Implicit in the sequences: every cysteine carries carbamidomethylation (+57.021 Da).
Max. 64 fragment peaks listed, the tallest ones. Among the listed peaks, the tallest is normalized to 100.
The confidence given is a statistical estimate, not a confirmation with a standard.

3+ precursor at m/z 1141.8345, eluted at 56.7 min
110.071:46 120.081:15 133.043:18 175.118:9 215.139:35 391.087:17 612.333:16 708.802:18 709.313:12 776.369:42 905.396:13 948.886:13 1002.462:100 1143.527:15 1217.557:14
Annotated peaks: 175.118: y1 +R, 776.369: y7, 1002.462: y9 +PE, 1217.557: y11 +SQ, 708.802: b11++, 215.139: a2, 391.087: internal CDD, 110.071: imm H, 120.081: imm F, 133.043: imm C(cam)
Putative peptide: ELCDDEKEFIHFPVCEGTSQPEPSCSAVR 60%; alternatively something else 40%
Neutral mass: 3422.482 Da

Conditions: The sample was sourced from Homo sapiens. Conditions of this sample: strain: HEK293T; material: nuclear extract pull-down; extract: mononucleosome pull-down, in-gel digest; bait: H2AK119ub1 mononucleosome and unmodified H2A mononucleosome mixed. Enzyme used for proteolysis: trypsin. Acquired on Q Exactive with HCD.